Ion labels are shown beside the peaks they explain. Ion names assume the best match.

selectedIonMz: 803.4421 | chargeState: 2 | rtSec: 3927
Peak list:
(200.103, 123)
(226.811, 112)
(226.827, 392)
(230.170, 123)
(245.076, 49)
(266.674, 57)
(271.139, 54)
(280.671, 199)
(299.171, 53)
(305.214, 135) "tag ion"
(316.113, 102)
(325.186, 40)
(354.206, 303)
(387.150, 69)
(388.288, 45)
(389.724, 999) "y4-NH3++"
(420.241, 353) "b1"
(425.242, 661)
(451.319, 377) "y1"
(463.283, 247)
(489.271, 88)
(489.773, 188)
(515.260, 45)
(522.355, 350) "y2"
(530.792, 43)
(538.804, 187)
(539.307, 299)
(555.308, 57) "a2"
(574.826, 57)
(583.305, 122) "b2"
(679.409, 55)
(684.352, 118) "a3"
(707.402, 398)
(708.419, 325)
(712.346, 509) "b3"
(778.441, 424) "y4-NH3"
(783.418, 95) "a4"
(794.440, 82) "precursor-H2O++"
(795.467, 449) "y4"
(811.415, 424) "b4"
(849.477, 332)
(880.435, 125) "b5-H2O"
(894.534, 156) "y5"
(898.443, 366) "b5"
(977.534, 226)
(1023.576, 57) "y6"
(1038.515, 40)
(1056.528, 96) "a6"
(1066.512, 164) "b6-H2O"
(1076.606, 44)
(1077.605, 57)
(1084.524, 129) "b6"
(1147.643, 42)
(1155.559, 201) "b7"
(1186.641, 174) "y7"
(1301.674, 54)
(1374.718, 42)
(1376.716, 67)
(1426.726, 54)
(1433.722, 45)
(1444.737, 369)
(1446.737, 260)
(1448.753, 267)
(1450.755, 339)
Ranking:
1) [+304.2071]-DYEVSWAK[+304.2071] [near certain, 99%]
Modifications: a TMTpro tag on the N-terminus and a TMTpro tag on K8 | Elemental formula: C62[13C]14H114N12[15N]4O21 | Error: +0.1 ppm | Matched intensity: 48% | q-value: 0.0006 | Source protein: Conserved Two-component response regulator (Bd3451, Q6MHT7) | Location: 24-31 | Taxon: Bdellovibrio bacteriovorus | Order not fixed by the main ion series: none

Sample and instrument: Biological source: Bdellovibrio bacteriovorus HD100. Conditions of this sample: strain: HD100 and K-12 MG1655; material: cell pellet; genotype: wild type; medium: Ca/HEPES buffer. Proteins were digested with trypsin. Data acquired on Orbitrap Fusion Lumos.